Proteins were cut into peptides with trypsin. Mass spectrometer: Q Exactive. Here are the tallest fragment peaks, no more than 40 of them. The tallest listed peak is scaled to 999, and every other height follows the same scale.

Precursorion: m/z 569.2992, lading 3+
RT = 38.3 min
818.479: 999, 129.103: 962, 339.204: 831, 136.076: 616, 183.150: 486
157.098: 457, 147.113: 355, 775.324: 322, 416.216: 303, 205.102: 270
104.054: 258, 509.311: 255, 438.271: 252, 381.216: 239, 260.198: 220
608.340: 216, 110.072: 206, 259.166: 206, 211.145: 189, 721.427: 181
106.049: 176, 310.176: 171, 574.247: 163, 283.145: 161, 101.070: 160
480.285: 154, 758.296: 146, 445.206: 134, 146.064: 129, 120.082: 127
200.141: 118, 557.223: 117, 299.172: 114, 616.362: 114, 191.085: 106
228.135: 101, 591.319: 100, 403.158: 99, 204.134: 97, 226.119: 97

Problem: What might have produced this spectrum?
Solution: SNKDESNIPIQVAYK (firm)

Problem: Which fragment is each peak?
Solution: immonium Q (101.070) | y1-H2O (129.103) | immonium Y (136.076) | y1 (147.113) | int(QVA) (299.172) | y2 (310.176) | int(PIQ) (339.204) | y3 (381.216) | int(NIPI) (438.271) | b4 (445.206) | y4 (480.285) | int(PIQVA) (509.311) | b5-NH3 (557.223) | b5 (574.247) | y5-NH3 (591.319) | y5 (608.340) | y6 (721.427) | b7-NH3 (758.296) | b7 (775.324) | y7 (818.479)

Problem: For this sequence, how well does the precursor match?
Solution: Calculated m/z: 569.2967; error: +4.4 ppm.

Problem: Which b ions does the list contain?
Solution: b4, b5 and b7.

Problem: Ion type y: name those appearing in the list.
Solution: y1, y2, y3, y4, y5, y6 and y7.